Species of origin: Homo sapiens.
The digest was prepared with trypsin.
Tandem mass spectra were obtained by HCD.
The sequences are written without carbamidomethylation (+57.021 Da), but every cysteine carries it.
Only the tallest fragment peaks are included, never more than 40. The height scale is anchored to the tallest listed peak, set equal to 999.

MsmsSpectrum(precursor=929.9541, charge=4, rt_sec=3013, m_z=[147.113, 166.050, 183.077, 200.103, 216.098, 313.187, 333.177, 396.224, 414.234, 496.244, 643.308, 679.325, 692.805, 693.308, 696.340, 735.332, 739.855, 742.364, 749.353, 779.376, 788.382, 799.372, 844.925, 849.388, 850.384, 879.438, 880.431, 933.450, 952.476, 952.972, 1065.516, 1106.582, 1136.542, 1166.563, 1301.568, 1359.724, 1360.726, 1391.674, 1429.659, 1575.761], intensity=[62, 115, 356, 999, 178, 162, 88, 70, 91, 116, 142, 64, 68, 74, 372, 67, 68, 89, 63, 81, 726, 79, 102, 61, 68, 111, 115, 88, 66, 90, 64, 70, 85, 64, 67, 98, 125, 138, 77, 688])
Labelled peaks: y1 147.113 | y3 333.177 | y4 496.244 | y5 643.308 | y7 879.438 | y8 1065.516 | y9 1166.563 | y11 1391.674 | y11²⁺ 696.340 | y12²⁺ 739.855 | y13 1575.761 | y13²⁺ 788.382 | y14²⁺ 844.925 | y16²⁺ 952.476 | b2 200.103 | b3 313.187 | b4 414.234 | y13-H2O²⁺ 779.376 | b2-NH3 183.077 | b4-H2O 396.224 | b15-NH3²⁺ 849.388 | int(SQ) 216.098 | y16²⁺+i 952.972
Peptide: AQLTMTMNQTEHNLTVSQIPSPQTWHVFYADK - 99%
Mods: none | Mass error: +3.0 ppm | Share of listed intensity explained: 78% | Cleavages seen: 15 of 31 | Observed mass: 3715.787 Da | Stretches of unproven order: A1-Q2, M5-V16, S17-Q18, P22-Q23, H26-V27, A30-D31